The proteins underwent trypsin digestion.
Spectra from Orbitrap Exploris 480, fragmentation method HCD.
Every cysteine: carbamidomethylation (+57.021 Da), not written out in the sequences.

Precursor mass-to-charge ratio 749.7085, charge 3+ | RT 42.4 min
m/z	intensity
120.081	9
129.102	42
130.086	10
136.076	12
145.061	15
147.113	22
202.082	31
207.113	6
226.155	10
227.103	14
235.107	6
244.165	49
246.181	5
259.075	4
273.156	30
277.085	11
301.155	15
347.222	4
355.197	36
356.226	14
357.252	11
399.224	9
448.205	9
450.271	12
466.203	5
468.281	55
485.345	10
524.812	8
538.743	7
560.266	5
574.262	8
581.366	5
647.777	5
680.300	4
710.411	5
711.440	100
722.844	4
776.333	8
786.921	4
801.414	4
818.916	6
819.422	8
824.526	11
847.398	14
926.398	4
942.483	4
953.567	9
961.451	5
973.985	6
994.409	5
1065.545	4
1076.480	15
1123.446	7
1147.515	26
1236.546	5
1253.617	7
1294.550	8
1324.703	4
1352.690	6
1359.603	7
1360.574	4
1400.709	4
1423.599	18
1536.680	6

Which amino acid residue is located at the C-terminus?
K = lysine.

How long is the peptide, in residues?
20 residues in total.

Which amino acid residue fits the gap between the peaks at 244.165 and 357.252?
The difference is 113.087, which corresponds to leucine or isoleucine (L/I), residue mass 113.084.

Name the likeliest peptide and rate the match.
SGGVFYHVNDAM[+15.9949]EIPEKLPK (99%)

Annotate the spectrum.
{"147.113": "y1", "244.165": "y2", "357.252": "y3", "485.345": "y4", "711.440": "y6", "356.226": "y6^2", "824.526": "y7", "953.567": "y8", "1400.709": "y12", "818.916": "y14^2", "973.985": "y16^2", "145.061": "b2", "202.082": "b3", "961.451": "b9", "1076.480": "b10", "538.743": "b10^2", "1147.515": "b11", "574.262": "b11^2", "1294.550": "b12", "647.777": "b12^2", "1423.599": "b13", "1536.680": "b14", "129.102": "y1-H2O", "130.086": "y1-NH3", "226.155": "y2-H2O", "347.222": "y6-H2O^2", "468.281": "y8-H2O^2", "786.921": "y14-CH4SO^2", "1359.603": "b13-CH4SO", "227.103": "PE internal", "259.075": "M[+15.9949]E-H2O internal", "277.085": "M[+15.9949]E internal", "355.197": "PEK internal", "466.203": "HVND internal", "120.081": "F immonium", "136.076": "Y immonium", "819.422": "y14^2 isotope"}